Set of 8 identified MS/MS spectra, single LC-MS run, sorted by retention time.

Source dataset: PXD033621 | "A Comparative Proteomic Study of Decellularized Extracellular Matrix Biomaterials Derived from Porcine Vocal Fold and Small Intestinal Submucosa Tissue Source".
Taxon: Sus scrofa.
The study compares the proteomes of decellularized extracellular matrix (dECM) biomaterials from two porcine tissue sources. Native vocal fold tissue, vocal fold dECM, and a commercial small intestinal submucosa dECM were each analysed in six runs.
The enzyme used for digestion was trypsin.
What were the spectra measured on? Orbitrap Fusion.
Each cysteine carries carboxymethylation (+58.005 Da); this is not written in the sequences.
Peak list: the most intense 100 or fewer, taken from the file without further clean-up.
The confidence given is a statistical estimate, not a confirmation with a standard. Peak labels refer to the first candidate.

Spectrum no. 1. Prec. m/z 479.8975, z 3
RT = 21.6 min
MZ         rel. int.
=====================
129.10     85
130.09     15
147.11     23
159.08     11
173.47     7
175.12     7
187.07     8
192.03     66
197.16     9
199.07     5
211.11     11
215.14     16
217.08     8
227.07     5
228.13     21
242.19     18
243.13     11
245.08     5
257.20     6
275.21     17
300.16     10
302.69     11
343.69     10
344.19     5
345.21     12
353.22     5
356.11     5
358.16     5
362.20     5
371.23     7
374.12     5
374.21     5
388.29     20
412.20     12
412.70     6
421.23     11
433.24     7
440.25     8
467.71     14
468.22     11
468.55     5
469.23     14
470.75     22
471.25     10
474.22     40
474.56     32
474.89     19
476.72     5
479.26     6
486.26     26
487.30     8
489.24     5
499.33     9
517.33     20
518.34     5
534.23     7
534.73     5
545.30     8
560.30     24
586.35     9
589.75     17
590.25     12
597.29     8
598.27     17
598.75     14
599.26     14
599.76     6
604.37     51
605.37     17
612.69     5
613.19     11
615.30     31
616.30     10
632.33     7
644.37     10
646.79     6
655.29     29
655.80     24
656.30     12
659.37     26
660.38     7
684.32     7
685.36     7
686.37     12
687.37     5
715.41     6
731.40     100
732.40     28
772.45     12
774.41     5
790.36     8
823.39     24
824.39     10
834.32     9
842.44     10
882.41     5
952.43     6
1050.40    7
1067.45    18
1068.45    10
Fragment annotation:
147.11,y1 +K
823.39,y7
412.20,y7++
952.43,y8 +E
476.72,y8++
655.29,y11++ +DLE
486.26,b4
615.30,b5 +E
589.75,b10++
129.10,y1-H2O
130.09,y1-NH3
242.19,y2-H2O
467.71,y8-H2O++
646.79,y11-NH3++
469.23,b4-NH3
597.29,b5-H2O
598.27,b5-NH3
684.32,b6-H2O
474.22,precursor-NH3+++
358.16,DLE internal
412.70,y7++ isotope
474.56,precursor-NH3+++ isotope
474.89,precursor-NH3+++ 2nd isotope
590.25,b10++ isotope
616.30,b5 isotope
655.80,y11++ isotope
656.30,y11++ 2nd isotope
824.39,y7 isotope
Potential peptides:
1. KDLEESM[+15.9949]EEALK (prob. 85%)
2. anything else (prob. 15%)
Formula: C59H100N14O25S; Precursor error: +0.1 ppm; Cleavages seen: 5 of 11
Probably co-isolated: DALVSQPTK, 2+, precursor 479.76. Ions: b2 187.07, b3 300.16, y3 345.21, y5 560.30, y6 659.37, y7 772.45

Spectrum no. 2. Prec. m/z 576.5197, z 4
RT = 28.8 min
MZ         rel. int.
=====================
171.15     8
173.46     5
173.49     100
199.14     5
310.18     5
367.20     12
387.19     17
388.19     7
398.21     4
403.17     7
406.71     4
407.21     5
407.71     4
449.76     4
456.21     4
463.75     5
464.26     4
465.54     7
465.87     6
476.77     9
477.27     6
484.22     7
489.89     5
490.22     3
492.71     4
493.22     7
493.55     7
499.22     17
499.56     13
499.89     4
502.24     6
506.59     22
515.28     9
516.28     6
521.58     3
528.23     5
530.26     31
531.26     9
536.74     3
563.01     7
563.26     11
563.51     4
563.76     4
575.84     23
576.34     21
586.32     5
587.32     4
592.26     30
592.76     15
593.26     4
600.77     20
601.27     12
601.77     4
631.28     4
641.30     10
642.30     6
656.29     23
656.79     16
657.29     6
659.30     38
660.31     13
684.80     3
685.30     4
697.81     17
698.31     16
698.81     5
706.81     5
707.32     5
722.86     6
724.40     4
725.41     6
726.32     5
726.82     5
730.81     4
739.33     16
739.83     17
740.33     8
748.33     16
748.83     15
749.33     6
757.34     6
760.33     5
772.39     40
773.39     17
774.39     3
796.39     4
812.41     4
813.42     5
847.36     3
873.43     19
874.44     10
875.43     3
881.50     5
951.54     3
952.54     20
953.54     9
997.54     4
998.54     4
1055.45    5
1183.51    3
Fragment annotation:
310.18,y2 +YK
367.20,y3 +G
530.26,y4 +Y
659.30,y5 +E
772.39,y6 +L
873.43,y7 +T
641.30,y5-H2O
403.17,b4-H2O
502.24,b5-H2O
631.28,b6-H2O
760.33,b7-H2O
847.36,b8-H2O
492.71,b9-H2O++
1055.45,b10-H2O
528.23,b10-H2O++
1183.51,b11-H2O
592.26,b11-H2O++
656.29,b12-H2O++
706.81,b13-H2O++
757.34,b14-H2O++
531.26,y4 isotope
592.76,b11-H2O++ isotope
593.26,b11-H2O++ 2nd isotope
642.30,y5-H2O isotope
656.79,b12-H2O++ isotope
657.29,b12-H2O++ 2nd isotope
660.31,y5 isotope
707.32,b13-H2O++ isotope
773.39,y6 isotope
774.39,y6 2nd isotope
874.44,y7 isotope
Potential peptides:
1. EPGHVEESHAQQTTLEYGYK (prob. 90%)
Formula: C100H147N27O36; Precursor error: -0.2 ppm; Cleavages seen: 6 of 19

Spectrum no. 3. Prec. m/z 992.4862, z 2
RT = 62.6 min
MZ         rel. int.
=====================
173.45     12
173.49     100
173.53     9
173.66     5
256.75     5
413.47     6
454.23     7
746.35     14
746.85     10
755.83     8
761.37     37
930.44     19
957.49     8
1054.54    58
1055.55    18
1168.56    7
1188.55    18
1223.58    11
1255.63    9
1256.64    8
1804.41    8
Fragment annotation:
761.37,y7
957.49,y9 +PV
1054.54,y10 +P
1168.56,y11 +N
1255.63,y12 +S
454.23,b4
930.44,b8
1223.58,b11 +PPV
1055.55,y10 isotope
1256.64,y12 isotope
Potential peptides:
1. IPNEFQSNPPVPSDDSIK (prob. 90%)
Formula: C87H134N22O31; Precursor error: -0.3 ppm; Cleavages seen: 6 of 17

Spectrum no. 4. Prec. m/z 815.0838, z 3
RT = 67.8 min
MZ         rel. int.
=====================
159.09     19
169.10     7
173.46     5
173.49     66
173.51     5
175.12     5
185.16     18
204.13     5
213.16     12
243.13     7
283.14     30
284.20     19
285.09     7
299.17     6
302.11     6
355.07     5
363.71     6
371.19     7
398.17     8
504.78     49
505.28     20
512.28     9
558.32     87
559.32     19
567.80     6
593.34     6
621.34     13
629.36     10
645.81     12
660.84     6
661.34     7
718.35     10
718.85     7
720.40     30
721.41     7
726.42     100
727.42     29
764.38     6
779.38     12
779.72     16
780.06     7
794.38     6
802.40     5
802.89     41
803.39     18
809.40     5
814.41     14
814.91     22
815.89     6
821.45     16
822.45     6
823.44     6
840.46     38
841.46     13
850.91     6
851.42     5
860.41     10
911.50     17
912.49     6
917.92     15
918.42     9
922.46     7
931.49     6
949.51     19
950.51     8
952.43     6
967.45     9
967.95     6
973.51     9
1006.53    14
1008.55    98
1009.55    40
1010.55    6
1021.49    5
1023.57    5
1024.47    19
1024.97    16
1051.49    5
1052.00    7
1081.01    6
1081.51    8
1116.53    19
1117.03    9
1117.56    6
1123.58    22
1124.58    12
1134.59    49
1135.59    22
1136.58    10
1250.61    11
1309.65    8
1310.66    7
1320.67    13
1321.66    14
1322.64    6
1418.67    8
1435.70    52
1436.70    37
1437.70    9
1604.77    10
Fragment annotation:
204.13,y2 +GK
558.32,y6
629.36,y7 +A
726.42,y8 +P
363.71,y8++
840.46,y9 +N
911.50,y10 +A
1008.55,y11 +P
504.78,y11++
1123.58,y12 +D
1309.65,y13 +W
243.13,b2 +LE
371.19,b3 +Q
621.34,b5 +LH
720.40,b6 +V
821.45,b7 +T
949.51,b8 +Q
1006.53,b9 +G
1134.59,b10 +Q
567.80,b10++
1320.67,b11 +W
660.84,b11++
1435.70,b12 +D
718.35,b12++
802.40,b14++ +PA
823.44,y9-NH3
1604.77,y16-H2O
802.89,y16-H2O++
931.49,b8-H2O
1117.56,b10-NH3
1418.67,b12-NH3
593.34,a5
809.40,precursor-NH3+++
169.10,PA internal
283.14,PAN internal
302.11,WD internal
398.17,DPAN internal
159.09,imm(W)
505.28,y11++ isotope
559.32,y6 isotope
661.34,b11++ isotope
718.85,b12++ isotope
721.41,b6 isotope
727.42,y8 isotope
803.39,y16-H2O++ isotope
822.45,b7 isotope
841.46,y9 isotope
950.51,b8 isotope
1009.55,y11 isotope
1010.55,y11 2nd isotope
1124.58,y12 isotope
1135.59,b10 isotope
1310.66,y13 isotope
1436.70,b12 isotope
1437.70,b12 2nd isotope
Potential peptides:
1. LEQLHVTQGQWDPANPAPGSLGK (prob. 99%)
Formula: C108H167N31O34; Precursor error: +0.2 ppm; Cleavages seen: 16 of 22

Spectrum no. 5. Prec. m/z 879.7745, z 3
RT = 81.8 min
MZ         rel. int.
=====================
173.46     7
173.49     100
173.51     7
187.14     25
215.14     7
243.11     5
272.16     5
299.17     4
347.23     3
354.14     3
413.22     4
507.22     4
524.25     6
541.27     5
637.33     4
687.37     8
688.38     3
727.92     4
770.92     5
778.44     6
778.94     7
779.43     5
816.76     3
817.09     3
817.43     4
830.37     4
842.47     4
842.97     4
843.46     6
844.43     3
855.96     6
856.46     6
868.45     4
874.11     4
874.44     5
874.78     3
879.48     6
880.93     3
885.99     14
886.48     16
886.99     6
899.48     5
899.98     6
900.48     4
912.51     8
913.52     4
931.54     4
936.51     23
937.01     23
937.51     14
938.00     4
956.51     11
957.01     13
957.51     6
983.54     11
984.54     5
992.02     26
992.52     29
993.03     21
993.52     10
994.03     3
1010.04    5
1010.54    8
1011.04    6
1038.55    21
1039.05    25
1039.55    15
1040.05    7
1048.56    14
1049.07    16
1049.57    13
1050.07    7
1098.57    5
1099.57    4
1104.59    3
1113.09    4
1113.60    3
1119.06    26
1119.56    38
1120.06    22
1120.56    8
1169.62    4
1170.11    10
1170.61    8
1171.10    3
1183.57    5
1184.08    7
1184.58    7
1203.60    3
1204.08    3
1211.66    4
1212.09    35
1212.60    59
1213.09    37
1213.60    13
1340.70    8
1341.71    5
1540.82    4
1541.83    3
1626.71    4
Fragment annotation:
931.54,y9
727.92,y14++
778.44,y15++ +T
842.47,y16++ +Q
885.99,y17++ +S
936.51,y18++ +T
1010.04,y19++ +F
1038.55,y20++ +G
1119.06,y21++ +C
1183.57,y22++ +E
1212.09,y23++ +G
215.14,b2 +TL
272.16,b3 +G
187.14,a2
778.94,y15++ isotope
842.97,y16++ isotope
886.48,y17++ isotope
886.99,y17++ 2nd isotope
937.01,y18++ isotope
937.51,y18++ 2nd isotope
938.00,y18++ 3rd isotope
1010.54,y19++ isotope
1011.04,y19++ 2nd isotope
1039.05,y20++ isotope
1039.55,y20++ 2nd isotope
1040.05,y20++ 3rd isotope
1119.56,y21++ isotope
1120.06,y21++ 2nd isotope
1120.56,y21++ 3rd isotope
1184.08,y22++ isotope
1184.58,y22++ 2nd isotope
1212.60,y23++ isotope
1213.09,y23++ 2nd isotope
1213.60,y23++ 3rd isotope
Potential peptides:
1. TLGECGFTSQTARPQAPATVGLAFR (prob. 99%)
Formula: C114H181N33O37S; Precursor error: -0.0 ppm; Cleavages seen: 11 of 24
Probably co-isolated: GLQNQIANSGLTVELDAPKPQDLSK, 3+, precursor 879.47. Ions: b3 299.17, y3 347.23, b4 413.22, b5 541.27, y6 687.37, y8 912.51, y10 1098.57, y11 1211.66, y12 1340.70, y14 1540.82

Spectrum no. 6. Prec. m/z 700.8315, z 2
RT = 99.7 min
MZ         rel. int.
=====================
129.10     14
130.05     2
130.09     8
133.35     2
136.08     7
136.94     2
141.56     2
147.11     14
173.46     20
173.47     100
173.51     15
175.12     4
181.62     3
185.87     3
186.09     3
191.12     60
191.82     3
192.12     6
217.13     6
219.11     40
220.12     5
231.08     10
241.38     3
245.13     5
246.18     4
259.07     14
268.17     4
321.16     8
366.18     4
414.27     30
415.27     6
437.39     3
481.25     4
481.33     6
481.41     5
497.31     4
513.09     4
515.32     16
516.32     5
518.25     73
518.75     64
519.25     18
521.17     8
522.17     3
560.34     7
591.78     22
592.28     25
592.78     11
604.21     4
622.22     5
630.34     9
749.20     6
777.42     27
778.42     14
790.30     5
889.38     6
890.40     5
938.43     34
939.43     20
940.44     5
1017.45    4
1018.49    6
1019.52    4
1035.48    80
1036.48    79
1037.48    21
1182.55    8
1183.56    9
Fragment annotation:
147.11,y1 +K
246.18,y2 +V
414.27,y4 +PA
515.32,y5 +T
630.34,y6 +D
777.42,y7 +F
938.43,y8 +C
1035.48,y9 +P
518.25,y9++
1182.55,y10 +F
591.78,y10++
219.11,b2 +AF
366.18,b3 +F
129.10,y1-H2O
130.09,y1-NH3
497.31,y5-H2O
191.12,a2
217.13,FP-CO internal
231.08,PC-CO internal
245.13,FP internal
259.07,PC internal
268.17,PAV internal
521.17,PCFD internal
622.22,PCFDT internal
192.12,a2 isotope
220.12,b2 isotope
415.27,y4 isotope
516.32,y5 isotope
518.75,y9++ isotope
519.25,y9++ 2nd isotope
522.17,PCFD internal isotope
592.28,y10++ isotope
592.78,y10++ 2nd isotope
778.42,y7 isotope
939.43,y8 isotope
940.44,y8 2nd isotope
1036.48,y9 isotope
1037.48,y9 2nd isotope
Potential peptides:
1. AFFPCFDTPAVK (prob. 99%)
Formula: C67H93N13O18S; Precursor error: +0.2 ppm; Cleavages seen: 9 of 11

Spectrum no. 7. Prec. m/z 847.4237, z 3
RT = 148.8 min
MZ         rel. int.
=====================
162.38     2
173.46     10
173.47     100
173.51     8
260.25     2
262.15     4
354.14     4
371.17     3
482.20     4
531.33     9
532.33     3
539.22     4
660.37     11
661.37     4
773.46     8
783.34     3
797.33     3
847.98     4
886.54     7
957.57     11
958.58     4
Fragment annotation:
262.15,y2 +SR
531.33,y5 +GLV
660.37,y6 +E
773.46,y7 +L
886.54,y8 +L
957.57,y9 +A
354.14,b5
482.20,b6 +Q
539.22,b7 +G
797.33,b11
532.33,y5 isotope
661.37,y6 isotope
958.58,y9 isotope
Potential peptides:
1. [-17.0265]-QGAGGQGGSGGLSQEDTLALLEGLVSR (prob. 90%)
Formula: C105H174N32O41; Precursor error: -0.8 ppm; Cleavages seen: 10 of 26

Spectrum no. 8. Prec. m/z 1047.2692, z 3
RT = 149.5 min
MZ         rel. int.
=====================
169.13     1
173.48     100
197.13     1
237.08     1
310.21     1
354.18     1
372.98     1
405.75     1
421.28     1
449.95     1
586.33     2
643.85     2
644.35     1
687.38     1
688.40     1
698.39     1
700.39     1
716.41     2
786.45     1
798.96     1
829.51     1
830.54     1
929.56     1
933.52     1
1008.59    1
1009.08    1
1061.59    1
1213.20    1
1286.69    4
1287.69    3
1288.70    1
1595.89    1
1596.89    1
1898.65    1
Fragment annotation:
586.33,y5
687.38,y6 +T
786.45,y7 +V
933.52,y8 +F
1061.59,y9 +Q
1286.69,y11 +PQ
643.85,y11++
700.39,y12++ +L
1595.89,y14 +PV
1008.59,y18++
716.41,b7
698.39,b7-H2O
688.40,a7
644.35,y11++ isotope
1287.69,y11 isotope
1288.70,y11 2nd isotope
1596.89,y14 isotope
Potential peptides:
1. FSSAPLIPLPTPPIIPVLPQQFVTPTNVR (prob. 90%)
Formula: C150H239N35O38; Precursor error: +0.4 ppm; Cleavages seen: 10 of 28